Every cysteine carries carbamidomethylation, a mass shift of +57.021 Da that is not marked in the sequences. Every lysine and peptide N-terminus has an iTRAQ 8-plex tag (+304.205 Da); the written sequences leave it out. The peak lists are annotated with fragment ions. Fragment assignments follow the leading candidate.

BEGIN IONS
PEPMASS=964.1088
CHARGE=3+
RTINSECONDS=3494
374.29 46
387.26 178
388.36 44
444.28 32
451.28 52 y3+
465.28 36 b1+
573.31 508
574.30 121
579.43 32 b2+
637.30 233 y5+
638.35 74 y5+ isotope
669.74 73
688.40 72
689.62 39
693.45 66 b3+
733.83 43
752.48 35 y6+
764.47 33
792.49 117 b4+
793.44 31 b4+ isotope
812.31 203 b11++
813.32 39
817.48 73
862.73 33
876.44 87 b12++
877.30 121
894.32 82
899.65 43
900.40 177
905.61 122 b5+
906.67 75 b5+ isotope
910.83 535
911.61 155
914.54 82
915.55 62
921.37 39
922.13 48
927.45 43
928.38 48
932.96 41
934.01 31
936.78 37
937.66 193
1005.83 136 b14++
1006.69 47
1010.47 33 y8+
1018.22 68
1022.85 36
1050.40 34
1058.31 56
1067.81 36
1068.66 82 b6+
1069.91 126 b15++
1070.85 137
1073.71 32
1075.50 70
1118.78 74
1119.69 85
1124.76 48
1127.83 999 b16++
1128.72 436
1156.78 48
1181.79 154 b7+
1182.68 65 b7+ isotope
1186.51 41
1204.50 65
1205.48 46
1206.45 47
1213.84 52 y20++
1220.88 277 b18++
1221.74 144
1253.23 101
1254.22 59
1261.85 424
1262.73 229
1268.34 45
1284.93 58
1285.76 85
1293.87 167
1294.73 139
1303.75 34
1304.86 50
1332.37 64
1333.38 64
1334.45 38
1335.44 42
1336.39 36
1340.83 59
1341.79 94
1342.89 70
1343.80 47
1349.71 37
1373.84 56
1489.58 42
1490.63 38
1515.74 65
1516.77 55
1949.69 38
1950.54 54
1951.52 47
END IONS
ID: CNNVLYIRGVEEEEEDGEM[Oxidation]RE
P(correct): 99%
Chemical formula: C111[13C]7H188N33[15N]O46S2 | Calculated mass: 2889.3064 Da | Intensity explained: 31% | Bond coverage: 14 of 20 | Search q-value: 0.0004 | Measured neutral mass: 2889.305 Da

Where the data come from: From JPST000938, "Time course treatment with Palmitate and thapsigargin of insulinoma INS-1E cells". Sampled organism(s): Rattus rattus. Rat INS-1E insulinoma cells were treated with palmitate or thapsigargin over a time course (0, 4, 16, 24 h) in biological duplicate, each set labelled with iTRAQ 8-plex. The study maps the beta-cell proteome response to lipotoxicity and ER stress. Conditions of this sample: material: INS-1E insulinoma cells; strain: INS-1E. Protease for the digest: trypsin. Instrument: LTQ Orbitrap Velos, CID. Fragment masses are of low resolution, good to about 0.5 m/z.